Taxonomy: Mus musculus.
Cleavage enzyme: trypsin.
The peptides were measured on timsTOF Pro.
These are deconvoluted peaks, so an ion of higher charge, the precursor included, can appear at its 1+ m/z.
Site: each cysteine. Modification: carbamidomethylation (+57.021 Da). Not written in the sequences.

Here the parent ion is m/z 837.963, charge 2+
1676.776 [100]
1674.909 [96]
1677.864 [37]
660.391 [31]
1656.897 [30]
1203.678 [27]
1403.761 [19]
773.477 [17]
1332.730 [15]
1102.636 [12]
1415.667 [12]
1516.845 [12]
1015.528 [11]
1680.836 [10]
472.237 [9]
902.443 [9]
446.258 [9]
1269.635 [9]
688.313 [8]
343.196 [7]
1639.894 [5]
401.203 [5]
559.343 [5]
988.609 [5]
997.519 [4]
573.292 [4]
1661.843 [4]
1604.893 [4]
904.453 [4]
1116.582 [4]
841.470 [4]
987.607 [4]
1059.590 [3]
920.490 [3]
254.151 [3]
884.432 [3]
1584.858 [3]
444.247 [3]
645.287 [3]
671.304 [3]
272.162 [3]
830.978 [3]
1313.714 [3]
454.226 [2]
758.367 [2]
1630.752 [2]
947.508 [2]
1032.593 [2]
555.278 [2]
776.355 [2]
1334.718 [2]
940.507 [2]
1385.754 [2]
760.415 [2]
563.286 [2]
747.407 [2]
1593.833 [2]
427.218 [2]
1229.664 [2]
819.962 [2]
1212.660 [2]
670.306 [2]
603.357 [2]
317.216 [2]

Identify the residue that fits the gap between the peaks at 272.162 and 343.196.
Measured gap 71.034 versus residue mass 71.037: a match to alanine (A).

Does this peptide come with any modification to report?
Yes, the peptide bears hydroxyisobutyrylation on K8.

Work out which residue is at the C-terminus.
K (lysine).

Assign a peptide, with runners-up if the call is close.
ASLAETDK[hydroxyisobutyryl]ITLEVAK
Match confidence: 0.90

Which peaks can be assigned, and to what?
317.216: y3, 446.258: y4, 559.343: y5, 660.391: y6, 773.477: y7, 987.607: y8, 1102.636: y9, 1203.678: y10, 1332.730: y11, 1403.761: y12, 1516.845: y13, 272.162: b3, 343.196: b4, 472.237: b5, 573.292: b6, 688.313: b7, 902.443: b8, 1015.528: b9, 1116.582: b10, 1229.664: b11, 1385.754: y12-H2O, 254.151: b3-H2O, 454.226: b5-H2O, 555.278: b6-H2O, 670.306: b7-H2O, 884.432: b8-H2O, 997.519: b9-H2O, 444.247: a5, 1674.909: prec, 401.203: int. SLAE

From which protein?
V-type proton ATPase catalytic subunit A (Atp6v1a, P50516), residues 499 to 513.

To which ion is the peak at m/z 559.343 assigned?
The signal at m/z 559.343 is annotated y5: the last 5 residues (LEVAK), charge 1+.

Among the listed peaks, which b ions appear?
b3, b4, b5, b6, b7, b8, b9, b10 and b11.